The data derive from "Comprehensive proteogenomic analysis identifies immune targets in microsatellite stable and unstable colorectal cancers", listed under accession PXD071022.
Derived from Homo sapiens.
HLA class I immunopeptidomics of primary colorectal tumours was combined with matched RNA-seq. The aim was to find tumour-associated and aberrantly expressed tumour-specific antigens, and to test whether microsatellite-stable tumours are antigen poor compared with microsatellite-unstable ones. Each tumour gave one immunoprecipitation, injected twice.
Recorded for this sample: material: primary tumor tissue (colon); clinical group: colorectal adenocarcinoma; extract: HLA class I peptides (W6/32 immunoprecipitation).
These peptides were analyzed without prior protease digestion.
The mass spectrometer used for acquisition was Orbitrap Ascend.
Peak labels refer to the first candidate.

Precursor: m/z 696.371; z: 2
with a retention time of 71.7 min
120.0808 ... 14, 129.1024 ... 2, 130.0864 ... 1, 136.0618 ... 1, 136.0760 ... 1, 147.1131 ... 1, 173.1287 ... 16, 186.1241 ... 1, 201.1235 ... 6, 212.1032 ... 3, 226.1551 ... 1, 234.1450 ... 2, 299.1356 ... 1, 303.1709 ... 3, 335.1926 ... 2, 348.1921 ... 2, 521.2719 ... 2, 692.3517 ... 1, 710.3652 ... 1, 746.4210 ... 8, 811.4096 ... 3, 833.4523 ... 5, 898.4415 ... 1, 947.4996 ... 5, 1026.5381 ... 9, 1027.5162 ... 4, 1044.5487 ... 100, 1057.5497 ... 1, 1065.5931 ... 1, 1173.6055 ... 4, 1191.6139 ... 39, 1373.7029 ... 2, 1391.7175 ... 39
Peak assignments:
147.11  y1 +K
234.15  y2 +S
335.19  y3 +T
521.27  y4 +W
746.42  y6 +PK
833.45  y7 +S
947.50  y8 +N
1044.55  y9 +P
1191.61  y10 +F
201.12  b2 +SL
348.19  b3 +F
1057.55  b9
129.10  y1-H2O
130.09  y1-NH3
1026.54  y9-H2O
1027.52  y9-NH3
1173.61  y10-H2O
173.13  a2
212.10  internal PN
226.16  internal PK
299.14  internal PNS
710.37  internal PNSPKW
120.08  Imm-F
Rank 1: SLFPNSPKWTSK
Estimated probability: 99%
Mods: none | Formula: C65H98N16O18 | Calculated mass: 1390.7245 Da | Bond coverage: 9 of 11 | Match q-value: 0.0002 | Neutral mass: 1390.727 Da | Order not fixed by the main ion series: S1-L2, P7-K8